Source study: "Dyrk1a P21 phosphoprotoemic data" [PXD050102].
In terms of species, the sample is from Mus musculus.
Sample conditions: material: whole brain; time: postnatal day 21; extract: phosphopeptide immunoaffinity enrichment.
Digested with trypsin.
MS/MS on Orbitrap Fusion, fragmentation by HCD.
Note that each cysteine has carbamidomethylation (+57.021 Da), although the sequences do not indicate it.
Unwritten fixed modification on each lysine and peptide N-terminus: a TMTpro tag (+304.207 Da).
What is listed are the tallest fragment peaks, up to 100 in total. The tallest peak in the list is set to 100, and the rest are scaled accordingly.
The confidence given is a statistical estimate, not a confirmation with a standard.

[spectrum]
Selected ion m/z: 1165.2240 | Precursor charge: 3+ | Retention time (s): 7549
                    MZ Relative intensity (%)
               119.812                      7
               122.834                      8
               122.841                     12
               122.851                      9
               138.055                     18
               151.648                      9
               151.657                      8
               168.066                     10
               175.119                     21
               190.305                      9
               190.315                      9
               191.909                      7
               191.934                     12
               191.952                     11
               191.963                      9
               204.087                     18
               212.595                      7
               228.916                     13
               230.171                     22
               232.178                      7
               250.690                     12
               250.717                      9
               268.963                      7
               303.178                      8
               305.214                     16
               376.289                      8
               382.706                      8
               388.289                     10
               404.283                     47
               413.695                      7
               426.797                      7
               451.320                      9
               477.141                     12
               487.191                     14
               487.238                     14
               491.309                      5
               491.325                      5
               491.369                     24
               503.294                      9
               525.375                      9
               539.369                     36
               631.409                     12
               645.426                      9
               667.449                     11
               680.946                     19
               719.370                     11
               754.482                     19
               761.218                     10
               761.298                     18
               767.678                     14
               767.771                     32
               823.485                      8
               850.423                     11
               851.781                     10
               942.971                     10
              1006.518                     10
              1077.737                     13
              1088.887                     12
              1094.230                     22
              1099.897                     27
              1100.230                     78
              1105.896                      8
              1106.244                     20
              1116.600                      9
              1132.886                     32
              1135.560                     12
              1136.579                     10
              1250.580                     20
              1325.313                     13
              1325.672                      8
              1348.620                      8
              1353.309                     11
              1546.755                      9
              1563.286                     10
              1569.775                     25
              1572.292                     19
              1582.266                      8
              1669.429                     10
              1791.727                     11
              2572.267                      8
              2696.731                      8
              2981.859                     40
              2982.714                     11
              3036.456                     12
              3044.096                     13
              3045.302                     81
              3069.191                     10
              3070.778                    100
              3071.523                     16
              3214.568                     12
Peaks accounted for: 175.119 [y1 +R]; 303.178 [y2 +Q]; 503.294 [y4 +SL]; 719.370 [y6 +SE]; 1006.518 [y9 +TSV]; 1135.560 [y10 +E]; 1250.580 [y11 +D]; 404.283 [b1 +V]; 645.426 [b3 +LQ]; 1077.737 [b4 +K]; 539.369 [b4²⁺]; 631.409 [b6²⁺ +PS]; 680.946 [b7²⁺ +V]; 754.482 [b8²⁺ +F]; 376.289 [a1]; 305.214 [whole tag]
Suggested sequence: VLQKPSVFGS[+79.9663]DS[+79.9663]DDDETSVSESLQR (99%)
Mods: phosphorylation on S10 and phosphorylation on S12; Chemical formula: C129[13C]14H233N33[15N]4O59P2; Theoretical neutral mass: 3492.6196 Da; Precursor error: +8.8 ppm; Share of listed intensity explained: 19%; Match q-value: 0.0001; Protein: Nuclear speckle splicing regulatory protein 1 (Nsrp1, Q5NCR9); Location: 22-46; Observed mass: 3492.650 Da; Residues whose order the peaks leave open: L2-Q3, P5-S6, G9-D14, T17-V19, S20-E21, S22-L23